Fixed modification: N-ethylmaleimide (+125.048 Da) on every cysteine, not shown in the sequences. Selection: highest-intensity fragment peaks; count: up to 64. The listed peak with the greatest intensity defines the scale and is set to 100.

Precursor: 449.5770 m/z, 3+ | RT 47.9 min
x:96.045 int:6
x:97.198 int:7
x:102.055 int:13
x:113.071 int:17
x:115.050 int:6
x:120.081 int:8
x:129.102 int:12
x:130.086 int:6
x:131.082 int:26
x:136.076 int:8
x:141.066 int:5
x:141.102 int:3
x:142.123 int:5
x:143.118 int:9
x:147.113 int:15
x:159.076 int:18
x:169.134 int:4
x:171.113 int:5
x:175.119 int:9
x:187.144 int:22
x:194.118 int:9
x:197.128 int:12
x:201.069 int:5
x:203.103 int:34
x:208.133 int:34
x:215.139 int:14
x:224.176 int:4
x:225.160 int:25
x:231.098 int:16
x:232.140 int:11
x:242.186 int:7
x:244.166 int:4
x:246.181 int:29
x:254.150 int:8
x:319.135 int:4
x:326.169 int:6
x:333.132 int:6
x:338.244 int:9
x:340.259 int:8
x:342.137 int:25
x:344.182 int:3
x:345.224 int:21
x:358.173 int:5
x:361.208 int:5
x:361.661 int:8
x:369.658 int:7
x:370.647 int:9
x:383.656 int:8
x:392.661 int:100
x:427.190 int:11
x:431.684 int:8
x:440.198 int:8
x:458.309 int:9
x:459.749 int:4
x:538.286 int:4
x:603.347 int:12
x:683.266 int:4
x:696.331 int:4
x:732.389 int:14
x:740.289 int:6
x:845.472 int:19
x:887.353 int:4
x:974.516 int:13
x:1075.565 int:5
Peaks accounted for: 147.113 y1; 246.181 y2; 361.208 y3; 603.347 y4; 732.389 y5; 845.472 y6; 974.516 y7; 1075.565 y8; 538.286 y8 2+; 159.076 b2; 129.102 y1-H2O; 130.086 y1-NH3; 344.182 y3-NH3; 141.066 b2-H2O; 254.150 b3-H2O; 131.082 a2; 244.166 a3; 102.055 immonium E
Proposed sequence: GTLTELEK[+114.0429]DVK
P(correct): 0.99
Competing matches: none
Molecular formula: C57H99N15O22
Intensity explained: 28%
Stretches of unproven order: G1-T2

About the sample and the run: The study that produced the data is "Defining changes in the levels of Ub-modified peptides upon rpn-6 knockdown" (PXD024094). Species: Caenorhabditis elegans. Worms lysed in urea, trypsin digested, diGly (K-ε-GG) antibody enrichment of Ub-peptides, C18 StageTip cleanup, label-free LC-MS/MS on Q Exactive Plus. Conditions of this sample: material: whole worms; genotype: wild type; time: day 5 of adulthood; extract: diGly (K-ε-GG) peptide enrichment; treatment: rpn-6 RNAi. Digest: trypsin. Note that fragmentation was by HCD.